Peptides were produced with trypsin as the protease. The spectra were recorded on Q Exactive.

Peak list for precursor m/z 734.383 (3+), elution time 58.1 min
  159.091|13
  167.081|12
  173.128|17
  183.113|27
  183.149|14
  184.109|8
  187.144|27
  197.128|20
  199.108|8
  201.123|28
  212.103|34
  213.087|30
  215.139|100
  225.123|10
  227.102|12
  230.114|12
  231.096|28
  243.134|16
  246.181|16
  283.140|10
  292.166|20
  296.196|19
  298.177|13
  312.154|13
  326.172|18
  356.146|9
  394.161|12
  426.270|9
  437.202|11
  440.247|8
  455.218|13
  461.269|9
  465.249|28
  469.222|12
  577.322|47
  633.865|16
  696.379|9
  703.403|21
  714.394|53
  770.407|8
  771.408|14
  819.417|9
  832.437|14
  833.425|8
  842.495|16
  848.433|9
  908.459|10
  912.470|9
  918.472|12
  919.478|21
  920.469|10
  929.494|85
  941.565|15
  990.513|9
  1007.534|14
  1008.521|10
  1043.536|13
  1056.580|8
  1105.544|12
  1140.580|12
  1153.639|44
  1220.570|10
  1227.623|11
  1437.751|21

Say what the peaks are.
a2 = 215.14 | b2-H2O = 225.12 | b2 = 243.13 | int(PIS) = 298.18 | b3-H2O = 326.17 | int(PEE) = 356.15 | int(TEY) = 394.16 | int(KPIS) = 426.27 | b4-H2O = 455.22 | y4 = 461.27 | y8 2+ = 465.25 | y6 = 703.40 | y7 = 832.44 | y8-NH3 = 912.47 | y16-H2O 2+ = 920.47 | y8 = 929.49 | y9 = 1043.54 | y10 = 1140.58 | y11 = 1227.62 | y13 = 1437.75

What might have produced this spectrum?
EITEYKPISPNPEELNSIK (prob. 0.99)